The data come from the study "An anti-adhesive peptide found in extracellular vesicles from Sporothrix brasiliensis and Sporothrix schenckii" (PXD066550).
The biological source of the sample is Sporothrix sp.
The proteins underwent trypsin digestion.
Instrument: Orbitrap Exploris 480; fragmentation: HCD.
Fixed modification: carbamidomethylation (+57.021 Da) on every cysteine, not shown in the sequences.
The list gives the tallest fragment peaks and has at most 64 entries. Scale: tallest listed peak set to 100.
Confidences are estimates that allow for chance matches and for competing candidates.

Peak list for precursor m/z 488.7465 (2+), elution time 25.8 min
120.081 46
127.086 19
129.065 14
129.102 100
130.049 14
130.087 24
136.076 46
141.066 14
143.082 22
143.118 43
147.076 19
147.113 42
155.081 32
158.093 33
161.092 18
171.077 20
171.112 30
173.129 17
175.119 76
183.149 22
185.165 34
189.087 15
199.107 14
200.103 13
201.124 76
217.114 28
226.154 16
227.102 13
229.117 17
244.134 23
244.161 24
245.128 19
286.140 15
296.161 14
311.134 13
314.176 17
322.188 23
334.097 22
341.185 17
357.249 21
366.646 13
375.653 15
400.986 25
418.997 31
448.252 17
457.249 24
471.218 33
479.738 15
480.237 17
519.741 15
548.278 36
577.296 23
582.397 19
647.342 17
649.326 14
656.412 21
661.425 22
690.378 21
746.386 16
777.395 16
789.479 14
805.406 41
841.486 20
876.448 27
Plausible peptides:
- QAQTPEFR (fairly high, 95%)
Modifications: none | Molecular formula: C42H65N13O14 | Calculated mass: 975.4774 Da | Explained intensity: 19% | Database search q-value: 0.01 | Observed mass: 975.478 Da
Assignments: Imm-F = 120.08, y1-NH3 = 158.09, y1 = 175.12, b2 = 200.10, b3-NH3 = 311.13, y2 = 322.19, precursor-H2O++ = 479.74, precursor-NH3++ = 480.24, y4 = 548.28, y5 = 649.33, y6 = 777.40